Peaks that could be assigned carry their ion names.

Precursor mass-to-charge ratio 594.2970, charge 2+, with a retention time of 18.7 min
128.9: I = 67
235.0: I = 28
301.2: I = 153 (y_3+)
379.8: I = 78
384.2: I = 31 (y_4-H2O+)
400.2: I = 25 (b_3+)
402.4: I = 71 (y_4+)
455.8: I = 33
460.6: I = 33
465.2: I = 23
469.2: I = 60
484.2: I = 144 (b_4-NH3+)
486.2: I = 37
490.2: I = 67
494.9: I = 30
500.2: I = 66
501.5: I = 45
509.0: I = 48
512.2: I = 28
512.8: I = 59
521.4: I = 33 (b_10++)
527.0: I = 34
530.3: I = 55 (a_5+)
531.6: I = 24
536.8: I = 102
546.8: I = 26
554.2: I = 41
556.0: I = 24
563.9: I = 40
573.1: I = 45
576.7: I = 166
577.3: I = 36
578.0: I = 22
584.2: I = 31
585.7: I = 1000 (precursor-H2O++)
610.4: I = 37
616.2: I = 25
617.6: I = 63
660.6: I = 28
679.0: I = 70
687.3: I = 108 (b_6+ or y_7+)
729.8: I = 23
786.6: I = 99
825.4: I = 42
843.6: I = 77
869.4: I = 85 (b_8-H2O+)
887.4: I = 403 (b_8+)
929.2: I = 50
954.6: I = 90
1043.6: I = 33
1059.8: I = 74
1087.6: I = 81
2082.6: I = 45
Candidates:
#1 NRETGEVTPGK (99%)
Mods: none
Elemental formula: C48H82N16O19
Monoisotopic mass: 1186.5942 Da
Precursor error: -12.4 ppm
Bond coverage: 4 of 10
Source protein: alcohol dehydrogenase (had, A0A975GQ62)
Taxon: Desulfonema magnum
Order taken from the database: N1-E3, T4-V7, P9-G10

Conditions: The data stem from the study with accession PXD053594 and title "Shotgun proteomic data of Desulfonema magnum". The sample material stems from Desulfonema magnum str. Montpellier. Experimental condition: material: cells; medium: butyrate; extract: whole-cell lysate, in-solution tryptic digest (shotgun). The proteins underwent trypsin digestion. Instrument used: Bruker Daltonics amaZon series. The fragment scans are low resolution (about ±0.5 m/z).